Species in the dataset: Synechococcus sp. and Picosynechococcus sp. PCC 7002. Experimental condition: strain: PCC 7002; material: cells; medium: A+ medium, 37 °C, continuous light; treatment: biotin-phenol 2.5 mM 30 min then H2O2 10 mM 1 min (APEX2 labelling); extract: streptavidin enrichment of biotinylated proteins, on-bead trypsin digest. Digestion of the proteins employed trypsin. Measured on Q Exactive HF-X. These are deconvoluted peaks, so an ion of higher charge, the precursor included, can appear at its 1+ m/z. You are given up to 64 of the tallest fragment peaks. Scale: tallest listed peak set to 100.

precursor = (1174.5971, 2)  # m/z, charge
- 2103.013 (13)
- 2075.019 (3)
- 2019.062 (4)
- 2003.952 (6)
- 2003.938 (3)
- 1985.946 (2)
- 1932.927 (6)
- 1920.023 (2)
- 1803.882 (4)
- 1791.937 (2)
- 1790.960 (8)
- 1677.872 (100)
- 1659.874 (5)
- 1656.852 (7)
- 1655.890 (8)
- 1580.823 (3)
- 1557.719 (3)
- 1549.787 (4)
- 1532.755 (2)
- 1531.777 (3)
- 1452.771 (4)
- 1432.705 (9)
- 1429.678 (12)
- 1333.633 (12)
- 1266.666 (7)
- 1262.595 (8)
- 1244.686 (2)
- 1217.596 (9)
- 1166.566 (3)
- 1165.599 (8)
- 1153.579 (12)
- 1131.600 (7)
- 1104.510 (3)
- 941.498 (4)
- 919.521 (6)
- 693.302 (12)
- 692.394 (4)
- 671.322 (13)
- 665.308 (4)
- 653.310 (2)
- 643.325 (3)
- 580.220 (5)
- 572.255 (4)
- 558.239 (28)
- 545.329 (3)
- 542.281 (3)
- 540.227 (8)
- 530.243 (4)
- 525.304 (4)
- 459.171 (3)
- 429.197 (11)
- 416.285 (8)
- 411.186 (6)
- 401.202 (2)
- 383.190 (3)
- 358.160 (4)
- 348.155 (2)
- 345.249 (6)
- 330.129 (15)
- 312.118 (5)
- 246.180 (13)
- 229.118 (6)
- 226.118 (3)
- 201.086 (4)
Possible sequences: unidentified
Observed mass: 2347.180 Da